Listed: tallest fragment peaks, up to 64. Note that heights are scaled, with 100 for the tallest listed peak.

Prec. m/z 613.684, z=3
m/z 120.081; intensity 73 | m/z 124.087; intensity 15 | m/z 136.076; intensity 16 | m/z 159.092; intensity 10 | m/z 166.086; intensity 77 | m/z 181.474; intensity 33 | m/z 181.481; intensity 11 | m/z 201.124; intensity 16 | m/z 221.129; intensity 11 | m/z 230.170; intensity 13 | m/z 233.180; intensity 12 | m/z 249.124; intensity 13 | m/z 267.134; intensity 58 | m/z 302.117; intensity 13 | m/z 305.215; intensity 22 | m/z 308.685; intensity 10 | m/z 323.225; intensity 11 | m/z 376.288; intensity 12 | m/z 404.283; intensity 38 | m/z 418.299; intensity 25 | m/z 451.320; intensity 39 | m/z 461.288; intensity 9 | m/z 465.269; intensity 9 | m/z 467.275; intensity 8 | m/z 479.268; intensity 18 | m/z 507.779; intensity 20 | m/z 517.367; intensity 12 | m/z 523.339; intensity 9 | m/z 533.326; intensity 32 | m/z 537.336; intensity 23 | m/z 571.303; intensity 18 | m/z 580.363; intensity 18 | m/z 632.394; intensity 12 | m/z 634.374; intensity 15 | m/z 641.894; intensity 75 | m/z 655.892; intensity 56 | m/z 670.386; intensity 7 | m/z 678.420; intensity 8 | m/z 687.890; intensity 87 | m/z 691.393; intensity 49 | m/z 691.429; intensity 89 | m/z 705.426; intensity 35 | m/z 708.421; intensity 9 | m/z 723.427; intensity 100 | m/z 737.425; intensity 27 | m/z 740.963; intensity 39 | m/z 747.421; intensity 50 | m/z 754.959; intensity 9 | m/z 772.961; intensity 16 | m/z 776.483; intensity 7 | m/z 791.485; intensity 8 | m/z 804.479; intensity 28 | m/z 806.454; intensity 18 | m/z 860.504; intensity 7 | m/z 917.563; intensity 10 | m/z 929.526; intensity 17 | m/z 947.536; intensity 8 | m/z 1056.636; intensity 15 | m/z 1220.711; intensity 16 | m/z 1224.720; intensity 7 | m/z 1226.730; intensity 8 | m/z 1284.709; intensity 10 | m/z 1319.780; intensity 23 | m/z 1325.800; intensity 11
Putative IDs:
1. (+304.21)-VETGILRP(+15.99)GMVVTF - 0.55
2. (+304.21)-VETGILRPGM(+15.99)VVTF - 0.40
Same sequence; the site is what is uncertain.
Precursor neutral mass: 1838.030 Da
What each peak is for the first candidate:
  166.086 y1 +F
  267.134 y2 +T
  465.269 y4 +VV
  404.283 b1 +(+304.21)-V
  533.326 b2 +E
  634.374 b3 +T
  691.393 b4 +G
  804.479 b5 +I
  917.563 b6 +L
  537.336 b7²⁺ +R
  687.890 b10²⁺ +P(+15.99)GM
  737.425 b11²⁺ +V
  249.124 y2-H2O
  1056.636 b7-NH3
  376.288 a1
  776.483 a5
  302.117 internal P(+15.99)GM
  120.081 F immonium
  305.215 intact tag

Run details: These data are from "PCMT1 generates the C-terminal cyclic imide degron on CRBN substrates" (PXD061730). Organisms in this study: Homo sapiens and Mus musculus. Recorded for this sample: run type: fraction series; material: hippocampus; tmt channels: wild type and Crbn knockout mice (4 each); fraction: 7. Digestion was done with trypsin. MS/MS on Orbitrap Eclipse, fragmentation by HCD.